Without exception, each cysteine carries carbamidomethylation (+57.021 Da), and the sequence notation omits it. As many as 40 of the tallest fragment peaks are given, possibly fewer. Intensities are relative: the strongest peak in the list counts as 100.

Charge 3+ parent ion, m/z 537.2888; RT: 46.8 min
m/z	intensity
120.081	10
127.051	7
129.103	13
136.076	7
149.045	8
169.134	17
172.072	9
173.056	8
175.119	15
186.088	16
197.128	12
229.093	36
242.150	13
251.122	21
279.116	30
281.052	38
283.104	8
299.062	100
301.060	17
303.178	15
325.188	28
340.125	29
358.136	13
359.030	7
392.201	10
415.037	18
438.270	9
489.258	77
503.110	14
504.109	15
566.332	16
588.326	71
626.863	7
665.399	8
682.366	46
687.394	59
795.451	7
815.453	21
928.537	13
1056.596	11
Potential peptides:
1. GNGQ(deam)PVQLQVVWQR, probability 0.60
2. GN(deam)GQPVQLQVVWQR, probability 0.40
The site of the modification is ambiguous.
Taxon: Homo sapiens
Ion assignments, taking the likeliest candidate:
120.081	10	unknown
127.051	7	unknown
129.103	13	unknown
136.076	7	unknown
149.045	8	unknown
169.134	17	internal PV-CO
172.072	9	b2
173.056	8	unknown
175.119	15	y1
186.088	16	unknown
197.128	12	internal PV
229.093	36	b3
242.150	13	internal QL
251.122	21	unknown
279.116	30	unknown
281.052	38	unknown
283.104	8	unknown
299.062	100	unknown
301.060	17	unknown
303.178	15	y2
325.188	28	internal PVQ
340.125	29	b4-H2O
358.136	13	b4
359.030	7	unknown
392.201	10	unknown
415.037	18	unknown
438.270	9	internal PVQL
489.258	77	y3
503.110	14	unknown
504.109	15	unknown
566.332	16	internal PVQLQ
588.326	71	y4
626.863	7	y10(2+)
665.399	8	internal PVQLQV
682.366	46	unknown
687.394	59	y5
795.451	7	unknown
815.453	21	y6
928.537	13	y7
1056.596	11	y8

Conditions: Derived from Homo sapiens. The protease here was trypsin. Which fragmentation method? HCD.